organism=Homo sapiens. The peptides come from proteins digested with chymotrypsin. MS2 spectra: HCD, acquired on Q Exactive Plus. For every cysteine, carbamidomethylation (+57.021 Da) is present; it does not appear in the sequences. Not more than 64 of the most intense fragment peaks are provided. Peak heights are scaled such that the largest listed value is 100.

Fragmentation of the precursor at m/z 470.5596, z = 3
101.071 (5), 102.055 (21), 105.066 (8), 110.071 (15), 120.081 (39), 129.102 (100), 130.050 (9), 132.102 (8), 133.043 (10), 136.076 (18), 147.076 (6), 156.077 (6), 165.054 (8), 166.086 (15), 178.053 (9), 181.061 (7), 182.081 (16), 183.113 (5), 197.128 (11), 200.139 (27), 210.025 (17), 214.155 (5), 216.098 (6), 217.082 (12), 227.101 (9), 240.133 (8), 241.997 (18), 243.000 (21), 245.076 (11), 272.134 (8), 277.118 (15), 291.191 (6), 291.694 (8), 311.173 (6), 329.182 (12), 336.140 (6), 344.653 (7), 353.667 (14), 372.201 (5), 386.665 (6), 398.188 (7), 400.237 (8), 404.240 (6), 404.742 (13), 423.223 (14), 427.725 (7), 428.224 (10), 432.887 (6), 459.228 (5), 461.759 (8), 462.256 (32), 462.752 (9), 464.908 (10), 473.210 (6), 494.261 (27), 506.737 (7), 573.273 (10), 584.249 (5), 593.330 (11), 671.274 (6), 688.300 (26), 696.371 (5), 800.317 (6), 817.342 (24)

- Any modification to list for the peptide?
  No modifications to list.

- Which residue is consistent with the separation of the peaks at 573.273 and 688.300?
  The residue mass of aspartate (D) is 115.027, which matches the gap of 115.027.

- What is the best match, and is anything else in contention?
  #1 SQRSNDEVAKEF | 0.99

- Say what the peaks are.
  101.07 is immonium Q | 102.06 is immonium E | 120.08 is immonium F | 166.09 is y1 | 216.10 is b2 | 277.12 is y2-H2O | 311.17 is internal AKE-H2O | 329.18 is internal AKE | 336.14 is b6-NH3^2 | 344.65 is b6^2 | 372.20 is b3 | 423.22 is y3 | 459.23 is b4 | 473.21 is internal RSND | 494.26 is y4 | 573.27 is b5 | 593.33 is y5 | 671.27 is b6-NH3 | 688.30 is b6 | 800.32 is b7-NH3 | 817.34 is b7

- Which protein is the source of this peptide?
  Protein unc-13 homolog A (UNC13A, Q9UPW8), residues 1673 to 1684.

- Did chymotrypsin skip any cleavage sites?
  Count: 0.